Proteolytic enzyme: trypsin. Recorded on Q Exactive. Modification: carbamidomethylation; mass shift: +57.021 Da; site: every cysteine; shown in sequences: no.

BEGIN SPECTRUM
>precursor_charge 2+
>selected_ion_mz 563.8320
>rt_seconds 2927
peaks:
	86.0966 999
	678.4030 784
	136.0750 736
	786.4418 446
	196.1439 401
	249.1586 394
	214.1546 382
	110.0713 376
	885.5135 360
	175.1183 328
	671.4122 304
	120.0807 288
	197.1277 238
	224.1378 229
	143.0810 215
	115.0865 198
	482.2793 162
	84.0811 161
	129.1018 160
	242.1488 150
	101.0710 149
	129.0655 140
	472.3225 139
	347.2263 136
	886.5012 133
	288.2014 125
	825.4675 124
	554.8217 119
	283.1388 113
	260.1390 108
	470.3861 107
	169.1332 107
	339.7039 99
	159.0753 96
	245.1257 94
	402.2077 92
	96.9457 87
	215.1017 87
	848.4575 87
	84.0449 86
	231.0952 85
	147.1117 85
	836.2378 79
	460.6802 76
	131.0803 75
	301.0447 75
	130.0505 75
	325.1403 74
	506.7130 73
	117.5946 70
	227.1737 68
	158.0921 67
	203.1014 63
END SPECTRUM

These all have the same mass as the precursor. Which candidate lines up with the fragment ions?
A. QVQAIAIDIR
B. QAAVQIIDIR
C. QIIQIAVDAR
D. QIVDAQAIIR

Answer: D
Matched ions (b and y): 2 for A, 2 for B, 3 for C and 7 for D.

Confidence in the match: 99%
Interpreted peaks:
imm(Q-NH3)	84.0449
imm(L/I)	86.0966
a(1)	101.0710
y(1)-NH3	158.0921
y(1)	175.1183
a(2)	214.1546
b(2)-H2O	224.1378
b(2)	242.1488
y(2)	288.2014
y(4)	472.3225
precursor-H2O++	554.8217
y(6)	671.4122
y(7)	786.4418
y(8)	885.5135